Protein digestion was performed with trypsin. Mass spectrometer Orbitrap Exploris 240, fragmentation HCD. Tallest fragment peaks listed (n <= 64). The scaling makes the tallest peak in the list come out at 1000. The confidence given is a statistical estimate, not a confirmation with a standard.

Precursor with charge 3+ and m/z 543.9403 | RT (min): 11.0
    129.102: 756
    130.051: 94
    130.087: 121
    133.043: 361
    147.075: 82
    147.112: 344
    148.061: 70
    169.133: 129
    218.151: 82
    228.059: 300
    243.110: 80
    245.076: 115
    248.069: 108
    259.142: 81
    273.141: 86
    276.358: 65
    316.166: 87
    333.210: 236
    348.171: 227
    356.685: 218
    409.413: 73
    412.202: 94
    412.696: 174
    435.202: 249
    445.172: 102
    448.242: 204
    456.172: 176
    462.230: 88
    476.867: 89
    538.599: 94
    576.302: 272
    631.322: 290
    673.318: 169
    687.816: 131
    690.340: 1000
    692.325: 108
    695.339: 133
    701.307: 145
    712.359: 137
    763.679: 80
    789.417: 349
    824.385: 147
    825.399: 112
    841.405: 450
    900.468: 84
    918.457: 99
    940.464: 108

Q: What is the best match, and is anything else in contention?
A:
#1 KKPNEDEVNQDSVK (confident)

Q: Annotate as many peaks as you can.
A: 129.102 = b2^2, 130.087 = y1-NH3, 147.112 = y1, 243.110 = int(NQ), 245.076 = int(ED), 333.210 = y3, 348.171 = b6-NH3^2, 356.685 = b6^2, 412.202 = b7-H2O^2, 412.696 = b7-NH3^2, 448.242 = y4, 456.172 = int(PNED), 462.230 = b8-NH3^2, 576.302 = y5, 673.318 = y6-NH3, 690.340 = y6, 695.339 = b6-NH3, 712.359 = b6, 789.417 = y7, 824.385 = b7-NH3, 841.405 = b7, 918.457 = y8, 940.464 = b8

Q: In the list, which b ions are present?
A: b2, b6, b7 and b8.

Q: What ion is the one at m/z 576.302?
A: Peak at m/z 576.302, assigned y5: the last 5 residues (QDSVK), charge 1+.

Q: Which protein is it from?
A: Uncharacterized protein KIAA1143 (KIAA1143, Q96AT1), residues 119 to 132.

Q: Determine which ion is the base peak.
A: The identity of the m/z 690.340 peak is y6: the last 6 residues (NQDSVK), charge 1+.